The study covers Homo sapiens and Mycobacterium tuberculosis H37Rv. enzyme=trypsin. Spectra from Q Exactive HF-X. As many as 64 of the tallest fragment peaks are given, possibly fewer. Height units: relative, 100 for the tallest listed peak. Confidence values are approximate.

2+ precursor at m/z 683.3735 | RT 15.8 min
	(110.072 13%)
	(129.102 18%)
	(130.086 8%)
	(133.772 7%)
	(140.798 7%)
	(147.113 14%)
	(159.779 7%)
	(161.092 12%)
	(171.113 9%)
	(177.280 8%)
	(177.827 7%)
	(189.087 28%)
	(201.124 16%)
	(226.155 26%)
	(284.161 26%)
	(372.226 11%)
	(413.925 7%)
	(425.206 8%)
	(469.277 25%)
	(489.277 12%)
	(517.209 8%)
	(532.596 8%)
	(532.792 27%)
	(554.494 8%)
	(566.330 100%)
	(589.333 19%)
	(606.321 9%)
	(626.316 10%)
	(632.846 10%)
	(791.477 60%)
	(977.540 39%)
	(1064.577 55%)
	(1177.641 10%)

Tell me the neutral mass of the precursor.
1364.732 Da, from (m/z − 1.00728) × 2.

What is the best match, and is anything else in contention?
TSLSGEPKPPPQK
P(correct): 99%
Other contenders: none found

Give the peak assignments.
m/z 147.113: y1
m/z 372.226: y3
m/z 469.277: y4
m/z 566.330: y5
m/z 791.477: y7
m/z 977.540: y9
m/z 489.277: y9 2+
m/z 1064.577: y10
m/z 532.792: y10 2+
m/z 589.333: y11 2+
m/z 632.846: y12 2+
m/z 189.087: b2
m/z 129.102: y1-H2O
m/z 130.086: y1-NH3
m/z 284.161: b3-H2O
m/z 161.092: a2
m/z 201.124: internal SL
m/z 226.155: internal PK

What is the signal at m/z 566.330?
The signal at m/z 566.330 corresponds to y5, namely the last 5 residues (PPPQK), charge 1+.